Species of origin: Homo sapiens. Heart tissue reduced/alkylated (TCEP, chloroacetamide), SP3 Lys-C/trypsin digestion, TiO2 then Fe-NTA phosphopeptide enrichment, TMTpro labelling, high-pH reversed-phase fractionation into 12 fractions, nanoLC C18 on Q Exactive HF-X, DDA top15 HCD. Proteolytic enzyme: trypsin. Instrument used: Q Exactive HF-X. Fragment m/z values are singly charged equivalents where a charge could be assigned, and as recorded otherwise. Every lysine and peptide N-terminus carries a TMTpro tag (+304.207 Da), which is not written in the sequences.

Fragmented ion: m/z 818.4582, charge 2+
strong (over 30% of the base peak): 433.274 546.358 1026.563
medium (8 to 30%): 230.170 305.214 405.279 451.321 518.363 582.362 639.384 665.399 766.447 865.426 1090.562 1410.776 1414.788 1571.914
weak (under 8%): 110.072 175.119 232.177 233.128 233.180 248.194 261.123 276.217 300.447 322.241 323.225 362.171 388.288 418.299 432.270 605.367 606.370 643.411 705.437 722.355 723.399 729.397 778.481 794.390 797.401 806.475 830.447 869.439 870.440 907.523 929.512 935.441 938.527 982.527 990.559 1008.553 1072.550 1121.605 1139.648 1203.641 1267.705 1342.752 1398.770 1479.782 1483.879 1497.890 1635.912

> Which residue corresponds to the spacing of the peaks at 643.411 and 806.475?
The step is 163.064; tyrosine (Y) has residue mass 163.063 and matches it.

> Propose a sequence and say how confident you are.
QIPYTM[+15.9949]MK
Match probability: 99%

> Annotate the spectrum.
451.32 is y(1)+; 582.36 is y(2)+; 729.40 is y(3)+; 830.45 is y(4)+; 1090.56 is y(6)+; 1203.64 is y(7)+; 433.27 is b(1)+; 546.36 is b(2)+; 643.41 is b(3)+; 806.48 is b(4)+; 907.52 is b(5)+; 665.40 is y(3)-CH4SO+; 766.45 is y(4)-CH4SO+; 929.51 is y(5)-CH4SO+; 1026.56 is y(6)-CH4SO+; 1072.55 is y(6)-H2O+; 1139.65 is y(7)-CH4SO+; 990.56 is b(6)-CH4SO+; 1121.61 is b(7)-CH4SO+; 405.28 is a(1)+; 518.36 is a(2)+; 778.48 is a(4)+; 1635.91 is parent+; 233.13 is int(PY-CO); 261.12 is int(PY); 362.17 is int(PYT); 305.21 is whole tag